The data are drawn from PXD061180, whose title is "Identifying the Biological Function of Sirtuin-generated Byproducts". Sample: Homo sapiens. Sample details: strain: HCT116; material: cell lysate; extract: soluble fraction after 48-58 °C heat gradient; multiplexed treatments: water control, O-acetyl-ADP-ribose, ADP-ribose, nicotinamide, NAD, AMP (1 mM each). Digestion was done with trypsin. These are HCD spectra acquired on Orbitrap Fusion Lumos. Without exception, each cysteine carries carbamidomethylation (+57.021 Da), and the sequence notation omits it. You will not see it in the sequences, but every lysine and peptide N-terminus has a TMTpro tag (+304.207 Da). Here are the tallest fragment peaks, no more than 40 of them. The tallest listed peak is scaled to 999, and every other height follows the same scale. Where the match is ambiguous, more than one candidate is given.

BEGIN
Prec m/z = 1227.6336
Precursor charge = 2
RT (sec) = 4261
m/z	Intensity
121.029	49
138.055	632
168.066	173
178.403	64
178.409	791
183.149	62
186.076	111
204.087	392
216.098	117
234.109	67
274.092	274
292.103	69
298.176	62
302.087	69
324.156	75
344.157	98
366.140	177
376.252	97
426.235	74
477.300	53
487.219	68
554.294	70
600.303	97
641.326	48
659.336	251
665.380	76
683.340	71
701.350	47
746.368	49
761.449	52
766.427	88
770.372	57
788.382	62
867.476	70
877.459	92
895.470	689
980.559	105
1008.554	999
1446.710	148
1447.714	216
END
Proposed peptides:
- ATSTTELPPEYLTSPLSQQS: 90%
Molecular formula: C101[13C]7H173N23[15N]2O39; Theoretical neutral mass: 2453.2498 Da; Mass error: +1.2 ppm; Explained intensity: 55%; Backbone bonds with an ion: 9 of 19; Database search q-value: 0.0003; Source protein: Hepatocyte growth factor-regulated tyrosine kinase substrate (HGS, O14964); Position in protein: 227-246; Taxon: Homo sapiens; Observed mass: 2453.253 Da; Residues whose order the peaks leave open: S3-T4, P8-T13, P15-Q18, Q19-S20
Peak annotations:
234.109: y2
659.336: y6
746.368: y7
1446.710: y13
376.252: b1
477.300: b2
665.380: b4
766.427: b5
895.470: b6
1008.554: b7
216.098: y2-H2O
344.157: y3-H2O
641.326: y6-H2O
877.459: b6-H2O
867.476: a6
980.559: a7
298.176: int SPL
324.156: int PPE
426.235: int PLSQ
487.219: int PPEY
554.294: int PLSQQ
600.303: int PPEYL
701.350: int PPEYLT
1447.714: y13 iso1